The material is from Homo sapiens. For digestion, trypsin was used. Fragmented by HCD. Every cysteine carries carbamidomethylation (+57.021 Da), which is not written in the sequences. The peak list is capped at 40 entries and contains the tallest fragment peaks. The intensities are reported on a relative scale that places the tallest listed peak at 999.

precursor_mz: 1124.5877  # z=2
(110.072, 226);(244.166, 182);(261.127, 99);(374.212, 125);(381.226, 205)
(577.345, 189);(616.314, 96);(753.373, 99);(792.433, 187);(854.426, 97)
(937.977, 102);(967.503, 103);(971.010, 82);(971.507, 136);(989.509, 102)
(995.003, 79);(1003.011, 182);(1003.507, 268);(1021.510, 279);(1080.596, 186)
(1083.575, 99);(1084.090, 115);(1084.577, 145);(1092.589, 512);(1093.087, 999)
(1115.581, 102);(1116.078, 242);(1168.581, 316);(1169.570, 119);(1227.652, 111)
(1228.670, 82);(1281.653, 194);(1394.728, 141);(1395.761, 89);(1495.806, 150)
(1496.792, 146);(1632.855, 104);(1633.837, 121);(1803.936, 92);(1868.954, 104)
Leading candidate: M(ox)LINQHTLLFGGDTNPVHPK - high
Modifications: oxidation on M1 | Chemical formula: C100H158N28O29S | Theoretical neutral mass: 2247.1470 Da | Bonds covered: 12 of 19 | Neutral mass: 2247.161 Da | Order not shown by the fragments: M1-L2, N4-Q5, G11-D13, T14-N15, P16-V17, P19-K20
Identified fragments:
ion	m/z
immonium H	110.072
y2	244.166
b2	261.127
b3	374.212
y3	381.226
y5	577.345
b5	616.314
b6	753.373
y7	792.433
b7	854.426
y17^2	937.977
b8	967.503
b18^2	1003.011
y10-18	1003.507
y10	1021.510
b9	1080.596
precursor-64^2	1092.589
precursor-64^2 M+1	1093.087
precursor-18^2	1115.581
precursor-17^2	1116.078
y11	1168.581
b10	1227.652
y12	1281.653
y13	1394.728
y14	1495.806
y15	1632.855
b17-64	1803.936